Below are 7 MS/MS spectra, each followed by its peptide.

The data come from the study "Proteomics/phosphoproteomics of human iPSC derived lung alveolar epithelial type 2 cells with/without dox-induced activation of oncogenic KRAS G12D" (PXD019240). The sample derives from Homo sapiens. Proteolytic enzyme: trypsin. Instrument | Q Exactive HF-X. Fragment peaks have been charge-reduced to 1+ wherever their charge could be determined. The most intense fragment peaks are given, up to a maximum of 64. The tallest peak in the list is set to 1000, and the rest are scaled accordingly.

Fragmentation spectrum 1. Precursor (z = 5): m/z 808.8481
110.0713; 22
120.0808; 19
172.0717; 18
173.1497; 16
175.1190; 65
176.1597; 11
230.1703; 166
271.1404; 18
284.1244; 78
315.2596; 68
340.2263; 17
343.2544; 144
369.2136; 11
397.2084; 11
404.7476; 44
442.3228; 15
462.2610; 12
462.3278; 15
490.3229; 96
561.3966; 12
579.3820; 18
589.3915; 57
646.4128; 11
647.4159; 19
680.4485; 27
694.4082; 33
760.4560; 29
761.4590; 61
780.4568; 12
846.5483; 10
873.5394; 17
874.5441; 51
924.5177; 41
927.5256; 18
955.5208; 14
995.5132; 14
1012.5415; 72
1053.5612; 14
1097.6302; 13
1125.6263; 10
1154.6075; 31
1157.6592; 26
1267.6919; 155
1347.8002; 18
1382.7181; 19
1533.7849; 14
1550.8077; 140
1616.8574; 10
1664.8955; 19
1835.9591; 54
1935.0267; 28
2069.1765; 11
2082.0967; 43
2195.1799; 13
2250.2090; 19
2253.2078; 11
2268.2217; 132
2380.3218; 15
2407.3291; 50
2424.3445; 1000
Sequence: [+229.1629]-VIHDNFGIVEGLM[+15.9949]TTVHAITATQK[+229.1629]TVDGPSGK[+229.1629]
Chance of being right: 0.90
Precursor mass error: +0.5 ppm | Backbone bonds with an ion: 7 of 31 | Observed mass: 4039.204 Da | Order not fixed by the main ion series: V1-I2, N5-F6, V9-V16, H17-K32
Ions assigned:
- 2069.1765: y16+
- 1154.6075: y29+++
- 442.3228: b2+
- 579.3820: b3+
- 694.4082: b4+
- 955.5208: b6+
- 1012.5415: b7+
- 1125.6263: b8+
- 1664.8955: y28-H2O++
- 995.5132: b7-NH3+
- 927.5256: a6+
- 1097.6302: a8+
- 110.0713: Imm-H
- 120.0808: Imm-F
- 230.1703: cleaved tag

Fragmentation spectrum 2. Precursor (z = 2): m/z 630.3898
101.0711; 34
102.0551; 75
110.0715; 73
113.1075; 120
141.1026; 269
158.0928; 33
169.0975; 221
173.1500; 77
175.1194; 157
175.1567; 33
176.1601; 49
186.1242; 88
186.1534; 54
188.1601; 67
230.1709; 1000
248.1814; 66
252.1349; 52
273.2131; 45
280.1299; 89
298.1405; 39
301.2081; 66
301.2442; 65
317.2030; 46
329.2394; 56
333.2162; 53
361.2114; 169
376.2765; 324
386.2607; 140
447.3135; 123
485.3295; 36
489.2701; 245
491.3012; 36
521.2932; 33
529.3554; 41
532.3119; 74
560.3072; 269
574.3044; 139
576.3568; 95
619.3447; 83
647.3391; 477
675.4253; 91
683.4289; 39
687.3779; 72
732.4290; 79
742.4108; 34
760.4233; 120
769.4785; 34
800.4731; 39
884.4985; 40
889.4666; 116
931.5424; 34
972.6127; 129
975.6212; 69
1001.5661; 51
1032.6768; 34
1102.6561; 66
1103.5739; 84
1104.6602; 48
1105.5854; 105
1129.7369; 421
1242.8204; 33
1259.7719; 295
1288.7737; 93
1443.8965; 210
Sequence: [+229.1629]-VGVNGLDK[+229.1629]
Chance of being right: 0.90
Precursor mass error: -0.0 ppm | Backbone bonds with an ion: 5 of 7 | Observed mass: 1258.765 Da | Order not fixed by the main ion series: N4-L6
Ions assigned:
- 376.2765: y1+
- 491.3012: y2+
- 931.5424: y7+
- 329.2394: b1+
- 386.2607: b2+
- 485.3295: b3+
- 769.4785: b6+
- 884.4985: b7+
- 301.2442: a1+
- 1259.7719: precursor+
- 230.1709: cleaved tag

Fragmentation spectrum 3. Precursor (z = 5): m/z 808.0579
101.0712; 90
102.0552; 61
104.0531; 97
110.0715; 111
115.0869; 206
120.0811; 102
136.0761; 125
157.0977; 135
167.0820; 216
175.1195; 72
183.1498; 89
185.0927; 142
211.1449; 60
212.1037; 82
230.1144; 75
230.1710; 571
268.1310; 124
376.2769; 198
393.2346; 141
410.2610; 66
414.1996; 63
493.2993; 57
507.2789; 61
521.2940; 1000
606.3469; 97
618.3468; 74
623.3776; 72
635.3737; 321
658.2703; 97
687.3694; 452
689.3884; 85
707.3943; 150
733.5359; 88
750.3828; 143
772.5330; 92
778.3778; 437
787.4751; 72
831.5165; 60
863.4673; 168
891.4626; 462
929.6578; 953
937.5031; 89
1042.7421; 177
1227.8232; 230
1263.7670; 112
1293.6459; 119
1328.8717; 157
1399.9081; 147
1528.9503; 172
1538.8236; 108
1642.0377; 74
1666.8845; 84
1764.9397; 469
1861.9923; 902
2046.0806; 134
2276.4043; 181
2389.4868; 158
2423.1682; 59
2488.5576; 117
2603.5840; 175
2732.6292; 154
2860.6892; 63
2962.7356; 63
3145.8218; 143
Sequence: [+229.1629]-YQPC[+57.0215]LPSTQEDVINK[+229.1629]YLEATGQLPVK[+229.1629]K[+229.1629]
Chance of being right: 0.99
Precursor mass error: +0.1 ppm | Backbone bonds with an ion: 20 of 26 | Observed mass: 4035.253 Da | Order not fixed by the main ion series: P6-T8, N14-Y16, G21-Q22, P24-V25
Ions assigned:
- 376.2769: y1+
- 733.5359: y2+
- 929.6578: y4+
- 1042.7421: y5+
- 1227.8232: y7+
- 1328.8717: y8+
- 1399.9081: y9+
- 1528.9503: y10+
- 1642.0377: y11+
- 2276.4043: y14+
- 2389.4868: y15+
- 2488.5576: y16+
- 2603.5840: y17+
- 2732.6292: y18+
- 2860.6892: y19+
- 3145.8218: y22+
- 393.2346: b1+
- 521.2940: b2+
- 618.3468: b3+
- 778.3778: b4+
- 891.4626: b5+
- 493.2993: a2+
- 750.3828: a4+
- 863.4673: a5+
- 157.0977: int PS-CO
- 167.0820: int PS-H2O
- 183.1498: int LP-CO
- 185.0927: int PS
- 211.1449: int LP
- 212.1037: int TQ-H2O
- 230.1144: int TQ
- 414.1996: int PSTQ
- 635.3737: int NK[+229.1629]Y
- 658.2703: int PSTQED
- 101.0712: Imm-Q
- 102.0552: Imm-E
- 136.0761: Imm-Y
- 230.1710: cleaved tag

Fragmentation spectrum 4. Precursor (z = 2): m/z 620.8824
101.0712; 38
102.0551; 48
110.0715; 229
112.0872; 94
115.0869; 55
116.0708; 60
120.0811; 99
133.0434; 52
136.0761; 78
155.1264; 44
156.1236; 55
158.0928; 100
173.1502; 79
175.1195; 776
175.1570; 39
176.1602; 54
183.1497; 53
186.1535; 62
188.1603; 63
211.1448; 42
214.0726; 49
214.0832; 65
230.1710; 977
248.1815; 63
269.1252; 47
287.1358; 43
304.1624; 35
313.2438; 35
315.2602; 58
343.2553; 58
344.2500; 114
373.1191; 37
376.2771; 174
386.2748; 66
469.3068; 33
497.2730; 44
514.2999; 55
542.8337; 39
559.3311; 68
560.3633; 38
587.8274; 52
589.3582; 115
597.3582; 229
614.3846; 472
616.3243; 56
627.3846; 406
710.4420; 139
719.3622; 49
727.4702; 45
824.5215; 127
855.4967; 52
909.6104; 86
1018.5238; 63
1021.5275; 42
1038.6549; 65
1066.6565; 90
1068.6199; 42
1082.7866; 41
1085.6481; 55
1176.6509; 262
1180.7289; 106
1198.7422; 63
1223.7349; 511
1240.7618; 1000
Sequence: [+229.1629]-RLDLPIER
Chance of being right: 0.99
Precursor mass error: +0.0 ppm | Backbone bonds with an ion: 6 of 7 | Observed mass: 1239.750 Da | Order not fixed by the main ion series: L2-D3
Ions assigned:
- 175.1195: y1+
- 304.1624: y2+
- 514.2999: y4+
- 627.3846: y5+
- 855.4967: y7+
- 386.2748: b1+
- 614.3846: b3+
- 727.4702: b4+
- 824.5215: b5+
- 469.3068: b6++
- 1066.6565: b7+
- 158.0928: y1-NH3+
- 287.1358: y2-NH3+
- 497.2730: y4-NH3+
- 597.3582: b3-NH3+
- 710.4420: b4-NH3+
- 1038.6549: a7+
- 1240.7618: precursor+
- 102.0551: Imm-E
- 112.0872: Imm-R-NH3
- 230.1710: cleaved tag

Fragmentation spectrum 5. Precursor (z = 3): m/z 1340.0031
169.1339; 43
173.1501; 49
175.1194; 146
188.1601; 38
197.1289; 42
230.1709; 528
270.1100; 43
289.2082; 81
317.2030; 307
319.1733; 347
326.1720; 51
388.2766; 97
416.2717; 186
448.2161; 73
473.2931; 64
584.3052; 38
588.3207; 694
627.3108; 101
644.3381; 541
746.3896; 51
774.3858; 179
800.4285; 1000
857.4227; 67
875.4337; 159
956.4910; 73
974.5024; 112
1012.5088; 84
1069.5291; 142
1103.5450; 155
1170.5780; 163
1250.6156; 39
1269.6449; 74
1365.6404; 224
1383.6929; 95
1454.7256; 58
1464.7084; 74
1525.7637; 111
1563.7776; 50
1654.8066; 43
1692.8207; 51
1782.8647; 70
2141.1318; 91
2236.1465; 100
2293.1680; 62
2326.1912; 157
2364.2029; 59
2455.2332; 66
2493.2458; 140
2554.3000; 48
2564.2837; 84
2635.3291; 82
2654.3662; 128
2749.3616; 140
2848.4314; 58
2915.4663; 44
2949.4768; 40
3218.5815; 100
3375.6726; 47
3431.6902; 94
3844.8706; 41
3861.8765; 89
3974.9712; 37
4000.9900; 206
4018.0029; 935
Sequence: [+229.1629]-SVGDGETVEFDVVEGEK[+229.1629]GAEAANVTGPDGVPVEGSR
Chance of being right: 0.99
Precursor mass error: +0.5 ppm | Backbone bonds with an ion: 28 of 35 | Observed mass: 4016.987 Da | Order not fixed by the main ion series: G5-E6, G15-K17, P27-D28, G29-V30, P31-V32, G34-S35
Ions assigned:
- 175.1194: y1+
- 319.1733: y3+
- 448.2161: y4+
- 644.3381: y6+
- 800.4285: y8+
- 1012.5088: y10+
- 1069.5291: y11+
- 1170.5780: y12+
- 1269.6449: y13+
- 1383.6929: y14+
- 1454.7256: y15+
- 1525.7637: y16+
- 1654.8066: y17+
- 1782.8647: y19+
- 2326.1912: y22+
- 2455.2332: y23+
- 2554.3000: y24+
- 2915.4663: y27+
- 317.2030: b1+
- 416.2717: b2+
- 473.2931: b3+
- 588.3207: b4+
- 774.3858: b6+
- 875.4337: b7+
- 974.5024: b8+
- 1103.5450: b9+
- 1250.6156: b10+
- 1365.6404: b11+
- 1464.7084: b12+
- 1563.7776: b13+
- 1692.8207: b14+
- 2236.1465: b17+
- 2293.1680: b18+
- 2364.2029: b19+
- 2493.2458: b20+
- 2564.2837: b21+
- 2635.3291: b22+
- 2749.3616: b23+
- 2848.4314: b24+
- 2949.4768: b25+
- 3218.5815: b28+
- 627.3108: y6-NH3+
- 857.4227: b7-H2O+
- 956.4910: b8-H2O+
- 289.2082: a1+
- 388.2766: a2+
- 746.3896: a6+
- 4018.0029: precursor+
- 169.1339: int VP-CO
- 197.1289: int VP
- 270.1100: int GPD
- 326.1720: int PVE
- 230.1709: cleaved tag

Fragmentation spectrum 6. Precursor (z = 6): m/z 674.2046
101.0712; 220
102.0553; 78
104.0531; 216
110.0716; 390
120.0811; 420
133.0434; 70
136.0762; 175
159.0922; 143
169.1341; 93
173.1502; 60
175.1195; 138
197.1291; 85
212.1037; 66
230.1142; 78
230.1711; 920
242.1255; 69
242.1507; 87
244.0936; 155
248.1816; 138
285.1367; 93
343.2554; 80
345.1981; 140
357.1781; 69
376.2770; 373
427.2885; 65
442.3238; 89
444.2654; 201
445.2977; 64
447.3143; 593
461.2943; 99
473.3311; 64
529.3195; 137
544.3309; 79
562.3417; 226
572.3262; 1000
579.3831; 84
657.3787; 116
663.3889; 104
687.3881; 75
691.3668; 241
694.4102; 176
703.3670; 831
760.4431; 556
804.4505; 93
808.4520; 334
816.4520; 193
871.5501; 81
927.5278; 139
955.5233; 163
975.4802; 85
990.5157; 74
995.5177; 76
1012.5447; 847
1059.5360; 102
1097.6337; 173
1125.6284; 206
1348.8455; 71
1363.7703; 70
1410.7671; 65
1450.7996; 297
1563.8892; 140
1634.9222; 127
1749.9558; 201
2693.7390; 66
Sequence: [+229.1629]-VIHDNFGIVEGLM[+15.9949]TTVHAITATQK[+229.1629]TVDGPSGK[+229.1629]
Chance of being right: 0.90
Precursor mass error: -4.5 ppm | Backbone bonds with an ion: 9 of 31 | Observed mass: 4039.184 Da | Order not fixed by the main ion series: V1-I2, V9-G11, L12-G31
Ions assigned:
- 376.2770: y1+
- 442.3238: b2+
- 579.3831: b3+
- 694.4102: b4+
- 808.4520: b5+
- 955.5233: b6+
- 1012.5447: b7+
- 1125.6284: b8+
- 1410.7671: b11+
- 657.3787: y5-NH3+
- 995.5177: b7-NH3+
- 927.5278: a6+
- 1097.6337: a8+
- 101.0712: Imm-Q
- 102.0553: Imm-E
- 104.0531: Imm-M
- 110.0716: Imm-H
- 120.0811: Imm-F
- 230.1711: cleaved tag

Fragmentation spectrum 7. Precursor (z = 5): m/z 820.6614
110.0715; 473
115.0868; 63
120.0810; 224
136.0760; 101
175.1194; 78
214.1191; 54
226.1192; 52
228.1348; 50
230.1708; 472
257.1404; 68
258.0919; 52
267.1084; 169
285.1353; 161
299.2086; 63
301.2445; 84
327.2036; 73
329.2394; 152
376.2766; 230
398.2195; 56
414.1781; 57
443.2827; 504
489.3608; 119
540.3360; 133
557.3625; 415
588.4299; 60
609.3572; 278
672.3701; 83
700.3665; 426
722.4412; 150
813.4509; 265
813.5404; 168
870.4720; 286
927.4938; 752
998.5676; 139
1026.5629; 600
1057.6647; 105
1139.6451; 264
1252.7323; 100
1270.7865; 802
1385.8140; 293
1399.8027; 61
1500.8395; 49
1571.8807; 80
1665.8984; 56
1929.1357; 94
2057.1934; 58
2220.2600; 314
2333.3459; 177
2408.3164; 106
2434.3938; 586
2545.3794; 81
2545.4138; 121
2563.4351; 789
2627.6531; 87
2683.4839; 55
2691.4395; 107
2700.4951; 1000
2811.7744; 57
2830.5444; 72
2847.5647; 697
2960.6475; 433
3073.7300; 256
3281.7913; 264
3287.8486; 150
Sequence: [+229.1629]-VNPC[+57.0215]IGGVILFHETLYQK[+229.1629]ADDGRPFPQVIK[+229.1629]
Chance of being right: 0.99
Precursor mass error: +0.2 ppm | Backbone bonds with an ion: 26 of 29 | Observed mass: 4098.271 Da | Order not fixed by the main ion series: G22-R23, P24-F25, P26-Q27
Ions assigned:
- 376.2766: y1+
- 489.3608: y2+
- 588.4299: y3+
- 813.5404: y5+
- 1057.6647: y7+
- 1270.7865: y9+
- 1385.8140: y10+
- 1500.8395: y11+
- 1571.8807: y12+
- 1929.1357: y13+
- 2057.1934: y14+
- 2220.2600: y15+
- 2333.3459: y16+
- 2434.3938: y17+
- 2563.4351: y18+
- 2700.4951: y19+
- 2847.5647: y20+
- 2960.6475: y21+
- 3073.7300: y22+
- 329.2394: b1+
- 443.2827: b2+
- 540.3360: b3+
- 700.3665: b4+
- 813.4509: b5+
- 870.4720: b6+
- 927.4938: b7+
- 1026.5629: b8+
- 1139.6451: b9+
- 1252.7323: b10+
- 1399.8027: b11+
- 1665.8984: b13+
- 2545.4138: y18-H2O+
- 2683.4839: y19-NH3+
- 2830.5444: y20-NH3+
- 301.2445: a1+
- 672.3701: a4+
- 998.5676: a8+
- 214.1191: int GGV
- 226.1192: int PQ
- 228.1348: int QV
- 257.1404: int FH-CO
- 258.0919: int PC[+57.0215]
- 267.1084: int HE
- 285.1353: int FH
- 327.2036: int IGGV
- 398.2195: int LFH
- 414.1781: int FHE
- 557.3625: int QK[+229.1629]A
- 110.0715: Imm-H
- 120.0810: Imm-F
- 136.0760: Imm-Y
- 230.1708: cleaved tag